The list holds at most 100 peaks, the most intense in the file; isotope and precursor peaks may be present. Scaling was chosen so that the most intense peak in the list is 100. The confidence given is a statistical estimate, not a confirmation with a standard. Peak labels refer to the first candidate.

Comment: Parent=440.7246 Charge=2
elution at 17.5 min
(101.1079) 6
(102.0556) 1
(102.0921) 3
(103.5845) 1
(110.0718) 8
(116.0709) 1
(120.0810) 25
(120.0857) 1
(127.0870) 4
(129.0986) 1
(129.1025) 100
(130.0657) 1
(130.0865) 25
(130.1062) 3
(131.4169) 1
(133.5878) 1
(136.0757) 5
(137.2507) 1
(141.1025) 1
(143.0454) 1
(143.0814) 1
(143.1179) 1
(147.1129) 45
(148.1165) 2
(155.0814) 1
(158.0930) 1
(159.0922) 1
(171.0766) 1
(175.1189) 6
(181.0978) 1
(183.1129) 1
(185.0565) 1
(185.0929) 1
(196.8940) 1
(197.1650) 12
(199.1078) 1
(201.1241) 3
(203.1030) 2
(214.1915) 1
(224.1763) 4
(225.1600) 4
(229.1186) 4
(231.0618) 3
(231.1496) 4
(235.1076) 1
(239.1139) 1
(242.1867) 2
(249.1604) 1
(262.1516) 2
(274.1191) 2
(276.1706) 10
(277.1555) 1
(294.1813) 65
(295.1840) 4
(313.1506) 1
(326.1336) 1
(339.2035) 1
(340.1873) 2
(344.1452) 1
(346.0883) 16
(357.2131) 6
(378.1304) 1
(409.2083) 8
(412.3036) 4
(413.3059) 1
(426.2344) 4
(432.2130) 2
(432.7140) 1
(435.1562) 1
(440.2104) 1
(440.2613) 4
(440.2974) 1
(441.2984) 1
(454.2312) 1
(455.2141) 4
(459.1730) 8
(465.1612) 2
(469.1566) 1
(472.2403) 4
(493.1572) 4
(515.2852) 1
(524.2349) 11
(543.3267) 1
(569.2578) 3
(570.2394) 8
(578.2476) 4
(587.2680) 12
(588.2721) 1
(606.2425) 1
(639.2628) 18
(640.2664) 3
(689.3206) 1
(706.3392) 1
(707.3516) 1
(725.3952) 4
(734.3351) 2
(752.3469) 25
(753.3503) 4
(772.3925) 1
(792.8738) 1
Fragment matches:
y(1) +K 147.1129
y(2) +F 294.1813
y(3) +D 409.2083
y(4) +D 524.2349
y(5) +D 639.2628
y(6) +L 752.3469
b(2) +KL 242.1867
b(3) +D 357.2131
b(4) +D 472.2403
b(5) +D 587.2680
b(6) +F 734.3351
y(1)-H2O 129.1025
y(1)-NH3 130.0865
y(2)-H2O 276.1706
y(2)-NH3 277.1555
b(2)-H2O 224.1763
b(2)-NH3 225.1600
b(3)-H2O 339.2035
b(3)-NH3 340.1873
b(4)-H2O 454.2312
b(4)-NH3 455.2141
b(5)-H2O 569.2578
b(5)-NH3 570.2394
a(1) 101.1079
a(2) 214.1915
a(6) 706.3392
prec-NH3^2+ 432.2130
LD-CO internal 201.1241
LD internal 229.1186
DD internal 231.0618
LDD internal 344.1452
DDD internal 346.0883
DDF internal 378.1304
LDDD internal 459.1730
DDDF internal 493.1572
Imm-F 120.0810
y(1)-H2O M+1 130.1062
y(1) M+1 148.1165
y(2) M+1 295.1840
prec-NH3^2+ M+1 432.7140
b(5) M+1 588.2721
y(5) M+1 640.2664
y(6) M+1 753.3503
Possible sequences:
- KLDDDFK, 99%
Modifications: none
Elemental formula: C39H61N9O14
Theoretical neutral mass: 879.4338 Da
Explained intensity: 81%
Cleavages seen: 6 of 6
Neutral mass: 879.435 Da
Termini: one end was not made by the enzyme
Residues whose order the peaks leave open: none

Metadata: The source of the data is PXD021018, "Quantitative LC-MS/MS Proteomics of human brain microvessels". Biological source: Homo sapiens. Conditions of this sample: material: brain microvessels; extract: tryptic peptides (FASP). Protease for the digest: trypsin. Instrument: Q Exactive HF; fragmentation: HCD.